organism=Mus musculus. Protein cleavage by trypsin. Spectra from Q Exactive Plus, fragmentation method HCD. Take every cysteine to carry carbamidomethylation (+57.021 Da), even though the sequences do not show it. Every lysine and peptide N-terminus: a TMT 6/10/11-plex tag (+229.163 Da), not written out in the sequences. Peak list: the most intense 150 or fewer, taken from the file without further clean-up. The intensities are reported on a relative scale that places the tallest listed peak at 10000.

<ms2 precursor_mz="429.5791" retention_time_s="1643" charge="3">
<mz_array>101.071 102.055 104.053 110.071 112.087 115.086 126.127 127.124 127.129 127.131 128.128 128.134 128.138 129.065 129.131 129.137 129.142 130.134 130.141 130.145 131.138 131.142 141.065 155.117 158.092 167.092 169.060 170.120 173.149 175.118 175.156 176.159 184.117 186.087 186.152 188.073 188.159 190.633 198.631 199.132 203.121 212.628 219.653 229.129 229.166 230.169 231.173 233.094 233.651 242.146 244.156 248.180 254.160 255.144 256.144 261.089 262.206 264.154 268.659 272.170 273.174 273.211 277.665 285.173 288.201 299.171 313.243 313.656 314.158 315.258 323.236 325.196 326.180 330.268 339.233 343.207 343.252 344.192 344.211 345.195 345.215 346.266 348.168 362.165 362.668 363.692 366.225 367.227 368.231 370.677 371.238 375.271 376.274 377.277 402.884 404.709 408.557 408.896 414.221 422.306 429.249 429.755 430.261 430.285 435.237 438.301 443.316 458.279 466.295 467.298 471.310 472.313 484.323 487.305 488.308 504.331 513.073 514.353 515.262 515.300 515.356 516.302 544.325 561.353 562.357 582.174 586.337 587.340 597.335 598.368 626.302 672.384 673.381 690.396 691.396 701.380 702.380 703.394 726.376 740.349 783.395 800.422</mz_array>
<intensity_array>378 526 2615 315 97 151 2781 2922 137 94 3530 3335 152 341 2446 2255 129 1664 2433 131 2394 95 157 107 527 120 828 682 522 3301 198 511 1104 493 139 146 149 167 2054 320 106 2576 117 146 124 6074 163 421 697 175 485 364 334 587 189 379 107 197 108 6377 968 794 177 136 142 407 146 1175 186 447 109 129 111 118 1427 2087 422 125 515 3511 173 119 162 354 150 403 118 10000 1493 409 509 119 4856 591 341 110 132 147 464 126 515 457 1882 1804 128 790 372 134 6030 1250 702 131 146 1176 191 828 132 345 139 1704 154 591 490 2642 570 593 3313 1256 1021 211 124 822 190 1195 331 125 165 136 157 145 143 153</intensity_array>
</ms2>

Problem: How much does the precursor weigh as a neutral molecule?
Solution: Mass (neutral) 1285.715 Da, computed as (m/z − 1.00728) × 3.

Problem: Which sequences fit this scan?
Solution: {"HVMEGQK": "99%"}

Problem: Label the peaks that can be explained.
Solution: immonium Q 101.071, immonium E 102.055, immonium M 104.053, immonium H 110.071, reporter 126.127, reporter 127.124, reporter 127.129, reporter 127.131, reporter 128.128, reporter 128.134, reporter 128.138, reporter 129.131, reporter 129.137, reporter 129.142, reporter 130.134, reporter 130.141, reporter 130.145, reporter 131.138, reporter 131.142, int. GQ-CO 158.092, b1^2 184.117, int. GQ 186.087, intact tag 230.169, intact tag iso1 231.173, int. ME-CO 233.094, b2^2 233.651, y2-NH3^2 244.156, int. ME 261.089, b3^2 299.171, a1 339.233, b4^2 363.692, b1 367.227, b1 iso1 368.231, y1 376.274, y1 iso1 377.277, a2 438.301, b2 466.295, b2 iso1 467.298, y2-NH3 487.305, y2-NH3 iso1 488.308, y2 504.331, y3-NH3 544.325, y3 561.353, y3 iso1 562.357, b3 597.335, y4-H2O 672.384, y4-H2O iso1 673.381, y4 690.396, y4 iso1 691.396, b4 726.376, b5 783.395